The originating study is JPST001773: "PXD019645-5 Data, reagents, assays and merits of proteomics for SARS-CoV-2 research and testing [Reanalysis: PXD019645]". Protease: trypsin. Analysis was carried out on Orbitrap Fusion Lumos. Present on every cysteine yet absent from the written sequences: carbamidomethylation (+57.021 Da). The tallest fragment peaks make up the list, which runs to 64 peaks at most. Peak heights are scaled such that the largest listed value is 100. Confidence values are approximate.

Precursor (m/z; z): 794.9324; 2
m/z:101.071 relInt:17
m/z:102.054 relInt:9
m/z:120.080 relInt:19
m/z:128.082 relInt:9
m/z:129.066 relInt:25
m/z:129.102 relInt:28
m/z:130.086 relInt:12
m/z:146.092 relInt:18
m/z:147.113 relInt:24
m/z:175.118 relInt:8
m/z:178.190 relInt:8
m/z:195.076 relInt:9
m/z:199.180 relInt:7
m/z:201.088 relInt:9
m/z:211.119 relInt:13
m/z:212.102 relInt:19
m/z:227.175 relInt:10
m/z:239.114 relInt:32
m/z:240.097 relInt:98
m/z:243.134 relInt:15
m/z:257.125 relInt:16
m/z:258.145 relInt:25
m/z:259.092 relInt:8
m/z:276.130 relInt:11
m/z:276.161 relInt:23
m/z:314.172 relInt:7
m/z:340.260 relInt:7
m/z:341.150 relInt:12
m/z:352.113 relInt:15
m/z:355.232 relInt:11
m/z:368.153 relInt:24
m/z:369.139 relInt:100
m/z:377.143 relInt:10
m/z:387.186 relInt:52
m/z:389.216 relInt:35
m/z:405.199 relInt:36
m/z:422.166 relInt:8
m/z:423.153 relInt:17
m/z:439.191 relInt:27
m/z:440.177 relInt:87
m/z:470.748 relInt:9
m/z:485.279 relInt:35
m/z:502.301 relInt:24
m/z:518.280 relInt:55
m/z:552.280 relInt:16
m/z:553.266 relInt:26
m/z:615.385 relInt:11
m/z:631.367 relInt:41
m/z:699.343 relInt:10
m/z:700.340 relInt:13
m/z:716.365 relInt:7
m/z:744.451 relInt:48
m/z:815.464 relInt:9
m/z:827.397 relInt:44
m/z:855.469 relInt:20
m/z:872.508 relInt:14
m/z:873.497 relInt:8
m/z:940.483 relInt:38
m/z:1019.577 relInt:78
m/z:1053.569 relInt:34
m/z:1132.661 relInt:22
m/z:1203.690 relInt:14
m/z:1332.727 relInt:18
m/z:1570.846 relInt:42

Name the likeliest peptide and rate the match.
QQEALFQLLIEEK [0.99]

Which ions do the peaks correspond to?
101.071 a1
102.054 imm. E
120.080 imm. F
129.102 y1-H2O
130.086 y1-NH3
147.113 y1
199.180 internal LL-CO
201.088 internal EA
227.175 internal LL
239.114 b2-H2O
240.097 b2-NH3
243.134 internal IE
257.125 b2
258.145 y2-H2O
259.092 internal EE
314.172 internal EAL
340.260 internal LLI
355.232 internal QLL
368.153 b3-H2O
369.139 b3-NH3
387.186 y3-H2O
389.216 internal LFQ
405.199 y3
439.191 b4-H2O
440.177 b4-NH3
502.301 internal LFQL
518.280 y4
552.280 b5-H2O
553.266 b5-NH3
631.367 y5
699.343 b6-H2O
744.451 y6
827.397 b7-H2O
872.508 y7
940.483 b8-H2O
1019.577 y8
1053.569 b9-H2O
1132.661 y9
1203.690 y10

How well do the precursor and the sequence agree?
The computed m/z is 794.9327; the error is therefore -0.4 ppm.

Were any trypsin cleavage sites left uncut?
None.

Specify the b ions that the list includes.
b2.